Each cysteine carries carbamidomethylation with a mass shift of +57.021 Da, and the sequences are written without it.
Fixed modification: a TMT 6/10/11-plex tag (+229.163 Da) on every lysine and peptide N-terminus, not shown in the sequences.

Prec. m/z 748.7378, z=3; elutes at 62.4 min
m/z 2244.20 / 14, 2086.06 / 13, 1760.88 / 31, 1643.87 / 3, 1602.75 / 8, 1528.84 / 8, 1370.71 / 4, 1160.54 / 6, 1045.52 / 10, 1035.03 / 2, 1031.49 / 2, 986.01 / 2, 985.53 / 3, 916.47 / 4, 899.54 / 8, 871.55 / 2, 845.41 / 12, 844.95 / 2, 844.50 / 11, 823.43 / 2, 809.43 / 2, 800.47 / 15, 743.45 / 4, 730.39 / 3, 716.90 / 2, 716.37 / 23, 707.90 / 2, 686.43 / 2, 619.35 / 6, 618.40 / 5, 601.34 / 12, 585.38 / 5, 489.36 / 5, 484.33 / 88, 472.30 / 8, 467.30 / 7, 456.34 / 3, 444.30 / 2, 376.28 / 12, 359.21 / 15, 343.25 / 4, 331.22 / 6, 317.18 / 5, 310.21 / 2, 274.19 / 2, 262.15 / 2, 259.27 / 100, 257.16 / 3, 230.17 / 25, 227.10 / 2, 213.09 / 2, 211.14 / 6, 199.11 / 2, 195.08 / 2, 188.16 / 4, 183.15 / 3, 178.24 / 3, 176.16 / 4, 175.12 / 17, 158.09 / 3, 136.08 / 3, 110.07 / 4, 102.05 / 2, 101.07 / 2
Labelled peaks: y1 +R (175.12); y2 +V (274.19); y4 +PL (484.33); y10 (1528.84); y11 +N(+0.98) (1643.87); b1 +E (359.21); b2 +I (472.30); b3 +E (601.34); b4 +N(+0.98) (716.37); b5 +E (845.41); b6 +W (1031.49); b7 +E (1160.54); b9^2 +QK (823.43); b10 +D (1760.88); b12^2 +PL (986.01); y1-NH3 (158.09); y2-NH3 (257.16); y4-NH3 (467.30); a1 (331.22); a2 (444.30); p (2244.20); int PL-CO (183.15); int PL (211.14); int DP (213.09); int PLV (310.21); int EQKD (730.39); imm Q (101.07); imm E (102.05); cleaved tag (230.17)
Candidates, best first:
#1 EIEN(+0.98)EWEQKDPLVR: confident, 99%
Error: +3.4 ppm
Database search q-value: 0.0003
Order not fixed by the main ion series: Q8-K9, P11-L12

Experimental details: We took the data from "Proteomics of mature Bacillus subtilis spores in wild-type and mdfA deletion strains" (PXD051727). Organism: Bacillus subtilis PY79. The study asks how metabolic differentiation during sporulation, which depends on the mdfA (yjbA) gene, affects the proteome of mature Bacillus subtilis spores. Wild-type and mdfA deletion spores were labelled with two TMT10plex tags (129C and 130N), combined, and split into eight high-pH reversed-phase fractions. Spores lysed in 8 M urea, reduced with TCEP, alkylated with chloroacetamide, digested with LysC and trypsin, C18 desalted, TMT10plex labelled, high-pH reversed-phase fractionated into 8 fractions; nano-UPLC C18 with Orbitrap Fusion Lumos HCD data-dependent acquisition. Recorded for this sample: strain: PY79; material: mature spores; extract: high pH reversed-phase peptide fraction; fraction: 2. Enzyme: trypsin.